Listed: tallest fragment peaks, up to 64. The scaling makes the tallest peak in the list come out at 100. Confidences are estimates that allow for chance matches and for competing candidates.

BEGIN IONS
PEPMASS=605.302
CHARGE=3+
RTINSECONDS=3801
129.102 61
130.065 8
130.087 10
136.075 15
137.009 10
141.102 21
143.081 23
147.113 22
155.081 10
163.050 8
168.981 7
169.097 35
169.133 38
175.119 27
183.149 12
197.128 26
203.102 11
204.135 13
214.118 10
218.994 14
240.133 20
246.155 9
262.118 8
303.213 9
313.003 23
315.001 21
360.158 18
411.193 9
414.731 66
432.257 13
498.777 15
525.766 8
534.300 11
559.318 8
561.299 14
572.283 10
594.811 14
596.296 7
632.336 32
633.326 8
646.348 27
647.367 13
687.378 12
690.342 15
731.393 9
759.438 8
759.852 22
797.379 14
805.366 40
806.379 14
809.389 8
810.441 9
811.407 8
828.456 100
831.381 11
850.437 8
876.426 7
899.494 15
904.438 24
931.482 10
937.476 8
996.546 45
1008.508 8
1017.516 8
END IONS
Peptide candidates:
  VPVGSQNDLVDEEKER | confident, 99%
PTMs: none | Molecular formula: C75H124N22O30 | Cleavages seen: 10 of 15
Peak annotations: 169.133 is a2, 175.119 is y1, 197.128 is b2, 432.257 is y3, 561.299 is y4, 572.283 is y15^3, 690.342 is y5, 759.852 is y13^2, 797.379 is b8, 805.366 is y6, 809.389 is y14^2, 904.438 is y7, 1017.516 is y8
Likely also present: AAAPAPVAEAVSR/2 at m/z 605.33, with 143.081 is b2, 214.118 is b3, 632.336 is y6, 828.456 is y8, 899.494 is y9, 996.546 is y10

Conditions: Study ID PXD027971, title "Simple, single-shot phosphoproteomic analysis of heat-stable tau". Species in the dataset: Macaca mulatta and Rattus norvegicus. Sample conditions: material: dorsolateral prefrontal cortex; time: 25.3 years of age; age group: aged; extract: heat-stable fraction, total lysate (unenriched). Proteins were digested with trypsin. What were the spectra measured on? Q Exactive.